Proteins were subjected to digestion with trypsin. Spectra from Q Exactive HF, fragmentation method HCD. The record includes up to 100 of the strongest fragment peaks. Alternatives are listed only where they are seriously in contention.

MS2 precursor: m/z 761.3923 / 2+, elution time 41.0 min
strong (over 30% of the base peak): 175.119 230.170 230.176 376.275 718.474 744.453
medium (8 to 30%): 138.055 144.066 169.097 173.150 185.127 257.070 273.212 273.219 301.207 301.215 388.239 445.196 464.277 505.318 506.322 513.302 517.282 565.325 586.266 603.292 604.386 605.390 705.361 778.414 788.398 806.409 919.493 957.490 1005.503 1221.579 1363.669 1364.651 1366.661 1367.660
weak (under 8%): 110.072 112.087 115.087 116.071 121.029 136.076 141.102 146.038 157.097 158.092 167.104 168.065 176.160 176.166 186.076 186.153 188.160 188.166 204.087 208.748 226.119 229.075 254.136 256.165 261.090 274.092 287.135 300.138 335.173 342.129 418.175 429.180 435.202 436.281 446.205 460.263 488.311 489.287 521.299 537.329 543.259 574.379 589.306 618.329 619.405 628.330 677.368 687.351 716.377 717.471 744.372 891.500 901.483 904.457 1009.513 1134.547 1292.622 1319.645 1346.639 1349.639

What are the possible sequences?
[TMT6plex]-ASETSTIPAMER
Match probability: 99%

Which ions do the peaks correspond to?
imm R-NH3: 112.087
y1-NH3: 158.092
y1: 175.119
intact tag: 230.170
a1: 273.212
y2-NH3: 287.135
internal PAM: 300.138
b1: 301.207
b2: 388.239
y3-NH3: 418.175
internal PAME: 429.180
y3: 435.202
a3: 489.287
b3: 517.282
y5-NH3: 586.266
y5: 603.292
b4: 618.329
a5: 677.368
b5-H2O: 687.351
b5: 705.361
y6: 716.377
a6: 778.414
b6-H2O: 788.398
b6: 806.409
a7: 891.500
b7-H2O: 901.483
y8: 904.457
b7: 919.493
y9: 1005.503
y10: 1134.547
y11: 1221.579

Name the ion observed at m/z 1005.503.
m/z 1005.503 corresponds to y9, i.e. the last 9 residues (TSTIPAMER), charge 1+.

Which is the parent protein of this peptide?
Acyl-CoA dehydrogenase family member 10 (ACAD10, Q6JQN1), residues 431 to 442.

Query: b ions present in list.
b1, b2, b3, b4, b5, b6 and b7.